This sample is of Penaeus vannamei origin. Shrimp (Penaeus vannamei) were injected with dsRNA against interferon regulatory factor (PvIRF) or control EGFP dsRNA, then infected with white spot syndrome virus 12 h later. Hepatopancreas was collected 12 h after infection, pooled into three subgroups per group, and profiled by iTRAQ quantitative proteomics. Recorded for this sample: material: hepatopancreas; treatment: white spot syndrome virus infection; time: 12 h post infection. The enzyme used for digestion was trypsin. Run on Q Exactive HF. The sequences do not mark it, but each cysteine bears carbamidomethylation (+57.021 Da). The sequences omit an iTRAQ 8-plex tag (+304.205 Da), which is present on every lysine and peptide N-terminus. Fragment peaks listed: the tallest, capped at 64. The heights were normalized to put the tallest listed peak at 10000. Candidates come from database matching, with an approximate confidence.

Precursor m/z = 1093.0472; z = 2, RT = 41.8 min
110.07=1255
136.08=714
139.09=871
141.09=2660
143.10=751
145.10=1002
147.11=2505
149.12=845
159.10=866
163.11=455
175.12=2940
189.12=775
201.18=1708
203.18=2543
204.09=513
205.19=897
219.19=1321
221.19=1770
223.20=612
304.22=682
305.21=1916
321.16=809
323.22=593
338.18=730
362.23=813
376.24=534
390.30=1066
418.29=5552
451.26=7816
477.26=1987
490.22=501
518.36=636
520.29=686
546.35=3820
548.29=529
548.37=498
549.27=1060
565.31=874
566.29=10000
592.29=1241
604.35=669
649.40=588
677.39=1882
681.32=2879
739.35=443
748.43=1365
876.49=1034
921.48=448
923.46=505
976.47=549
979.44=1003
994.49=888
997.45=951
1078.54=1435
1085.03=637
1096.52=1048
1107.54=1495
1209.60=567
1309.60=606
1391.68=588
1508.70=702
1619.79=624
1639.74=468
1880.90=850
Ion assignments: 175.12 = y1 | 338.18 = y2 | 451.26 = y3 | 566.29 = y4 | 681.32 = y5 | 1107.54 = y9 | 1309.60 = y11 | 1508.70 = y13 | 1639.74 = y14 | 418.29 = b1 | 546.35 = b2 | 677.39 = b3 | 748.43 = b4 | 876.49 = b5 | 1078.54 = b7 | 1391.68 = b10 | 1619.79 = b12 | 321.16 = y2-NH3 | 549.27 = y4-NH3 | 390.30 = a1 | 518.36 = a2 | 649.40 = a3 | 136.08 = Imm-Y
Proposed sequence: LQMAQSDANQIN[Deamidated]N[Deamidated]LYR - 99%
PTMs: deamidation on N12 and deamidation on N13
Monoisotopic mass: 2184.0788 Da
Explained intensity: 54%
Bond coverage: 12 of 15
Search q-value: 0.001
Neutral mass: 2184.080 Da